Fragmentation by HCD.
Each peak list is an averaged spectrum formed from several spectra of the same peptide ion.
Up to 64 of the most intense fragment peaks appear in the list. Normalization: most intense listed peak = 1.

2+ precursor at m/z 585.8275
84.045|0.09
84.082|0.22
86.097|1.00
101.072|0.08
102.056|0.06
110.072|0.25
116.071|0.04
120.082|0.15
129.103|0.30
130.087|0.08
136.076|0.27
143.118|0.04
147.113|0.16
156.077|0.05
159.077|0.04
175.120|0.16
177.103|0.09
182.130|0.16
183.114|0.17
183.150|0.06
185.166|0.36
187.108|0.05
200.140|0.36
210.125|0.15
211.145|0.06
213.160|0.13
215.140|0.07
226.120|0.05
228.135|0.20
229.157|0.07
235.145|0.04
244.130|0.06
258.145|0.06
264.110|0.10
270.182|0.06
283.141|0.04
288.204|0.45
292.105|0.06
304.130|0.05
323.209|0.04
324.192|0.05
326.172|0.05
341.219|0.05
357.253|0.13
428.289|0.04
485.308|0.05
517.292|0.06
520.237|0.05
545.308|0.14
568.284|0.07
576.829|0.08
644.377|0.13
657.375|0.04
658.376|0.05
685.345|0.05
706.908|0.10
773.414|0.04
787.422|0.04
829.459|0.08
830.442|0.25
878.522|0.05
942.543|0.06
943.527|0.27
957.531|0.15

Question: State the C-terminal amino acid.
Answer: Arginine, R.

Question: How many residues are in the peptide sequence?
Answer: 11 residues.

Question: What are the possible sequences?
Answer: QVIGQ[Deamidated]VAADLR (near certain)

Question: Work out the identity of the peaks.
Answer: 86.097 [imm L/I]; 288.204 [y2+]; 185.166 [int. VI-CO]; 200.140 [a2+]; 943.527 [y9+]; 830.442 [y8+]; 228.135 [b2+]; 175.120 [y1+]; 210.125 [b2-H2O+]; 545.308 [y5+]; 644.377 [y6+]; 213.160 [int. VI]; 84.045 [imm Q-NH3]; 101.072 [a1+]; 576.829 [p-H2O++]; 270.182 [int. VIG]; 341.219 [b3+]; 324.192 [b3-NH3+]; 773.414 [y7+]; 323.209 [b3-H2O+]

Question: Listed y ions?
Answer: y1, y2, y5, y6, y7, y8 and y9.

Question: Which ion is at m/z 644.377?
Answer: m/z 644.377: y6+, the last 6 residues (VAADLR), charge 1+.

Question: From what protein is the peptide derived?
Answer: Large ribosomal subunit protein uL6 (rplF, P0AG55), residues 139 to 149.

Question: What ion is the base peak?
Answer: m/z 86.097 corresponds to imm L/I, i.e. the immonium ion of leucine or isoleucine.